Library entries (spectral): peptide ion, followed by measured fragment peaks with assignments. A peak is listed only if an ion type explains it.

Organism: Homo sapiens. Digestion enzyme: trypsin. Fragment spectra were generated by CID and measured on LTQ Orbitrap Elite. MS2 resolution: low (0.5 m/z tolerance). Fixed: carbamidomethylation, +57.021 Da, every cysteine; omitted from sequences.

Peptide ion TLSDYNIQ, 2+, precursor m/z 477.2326
147.02 = 350 (y1+)
187.12 = 209 (a2+)
215.10 = 191 (b2+)
260.14 = 230 (y2+)
374.19 = 218 (y3+)
417.21 = 65 (b4+)
537.33 = 88 (y4+)
580.26 = 225 (b5+)
581.28 = 85 (b5+ isotope)
676.27 = 78 (b6-H2O+)
694.33 = 333 (b6+)
722.34 = 181 (y6-NH3+)
739.20 = 426 (y6+)
740.20 = 87 (y6+ isotope)
789.41 = 341 (b7-H2O+)
790.32 = 369 (b7-NH3+)
791.33 = 74 (b7-NH3+ isotope)
807.40 = 999 (b7+)
808.41 = 273 (b7+ isotope)
Confidence in the match: 0.99